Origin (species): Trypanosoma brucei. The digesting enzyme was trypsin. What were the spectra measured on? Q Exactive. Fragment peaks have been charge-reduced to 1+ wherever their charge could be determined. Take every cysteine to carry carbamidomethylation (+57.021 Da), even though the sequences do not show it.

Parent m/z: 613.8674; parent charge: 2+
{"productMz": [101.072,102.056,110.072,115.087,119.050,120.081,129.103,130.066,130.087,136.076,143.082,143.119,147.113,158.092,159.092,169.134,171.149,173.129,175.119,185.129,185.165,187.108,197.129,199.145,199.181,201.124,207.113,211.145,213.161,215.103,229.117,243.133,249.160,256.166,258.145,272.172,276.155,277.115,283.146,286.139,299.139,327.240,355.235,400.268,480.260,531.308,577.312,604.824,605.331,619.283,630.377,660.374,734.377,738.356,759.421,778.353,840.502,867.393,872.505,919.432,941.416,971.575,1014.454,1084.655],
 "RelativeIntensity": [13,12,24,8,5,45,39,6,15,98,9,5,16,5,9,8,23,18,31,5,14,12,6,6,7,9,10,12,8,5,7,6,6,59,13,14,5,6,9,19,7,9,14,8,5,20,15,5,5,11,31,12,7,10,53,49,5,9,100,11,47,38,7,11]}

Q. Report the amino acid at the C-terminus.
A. Arginine (R)

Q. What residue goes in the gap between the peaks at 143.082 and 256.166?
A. The separation is 113.084, consistent with leucine or isoleucine (L/I) at residue mass 113.084.

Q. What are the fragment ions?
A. 872.505 is y7 | 256.166 is b3 | 759.421 is y6 | 971.575 is y8 | 630.377 is y5 | 175.119 is y1 | 531.308 is y4 | 355.235 is b4 | 272.172 is y2 | 102.056 is E immonium | 1084.655 is y9 | 327.240 is a4 | 143.082 is b2 | 400.268 is y3 | 115.087 is a2 | 158.092 is y1-NH3

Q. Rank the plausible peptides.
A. AALVLEVMKPR, near certain, 99%